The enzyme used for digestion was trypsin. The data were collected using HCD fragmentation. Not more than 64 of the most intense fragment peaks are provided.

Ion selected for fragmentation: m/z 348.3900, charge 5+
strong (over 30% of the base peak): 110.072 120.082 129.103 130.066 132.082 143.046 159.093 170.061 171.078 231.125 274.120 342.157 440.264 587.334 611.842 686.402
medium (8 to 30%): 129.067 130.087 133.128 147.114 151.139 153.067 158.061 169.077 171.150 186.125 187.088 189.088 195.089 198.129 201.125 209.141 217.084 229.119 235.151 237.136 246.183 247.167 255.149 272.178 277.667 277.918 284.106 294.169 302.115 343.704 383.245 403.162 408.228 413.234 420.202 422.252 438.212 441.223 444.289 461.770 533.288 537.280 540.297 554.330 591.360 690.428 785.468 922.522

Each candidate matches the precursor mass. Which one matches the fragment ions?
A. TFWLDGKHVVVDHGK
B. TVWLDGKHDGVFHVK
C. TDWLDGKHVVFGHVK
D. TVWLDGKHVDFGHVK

C fits best. b and y ions matched: 1 for A, 6 for B, 16 for C and 7 for D.

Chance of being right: 99%
Peak assignments:
m/z 147.114: y1
m/z 246.183: y2
m/z 383.245: y3
m/z 440.264: y4
m/z 587.334: y5
m/z 294.169: y5(2+)
m/z 686.402: y6
m/z 343.704: y6(2+)
m/z 785.468: y7
m/z 922.522: y8
m/z 461.770: y8(2+)
m/z 554.330: y10(2+)
m/z 611.842: y11(2+)
m/z 408.228: y11(3+)
m/z 217.084: b2
m/z 403.162: b3
m/z 129.103: y1-18
m/z 130.087: y1-17
m/z 422.252: y4-18
m/z 189.088: a2
m/z 186.125: int GK
m/z 195.089: int GH
m/z 201.125: int LD-28
m/z 209.141: int HV-28
m/z 229.119: int LD
m/z 237.136: int HV
m/z 274.120: int DW-28
m/z 302.115: int DW
m/z 342.157: int FGH
m/z 438.212: int DGKH
m/z 110.072: immonium H
m/z 120.082: immonium F
m/z 159.093: immonium W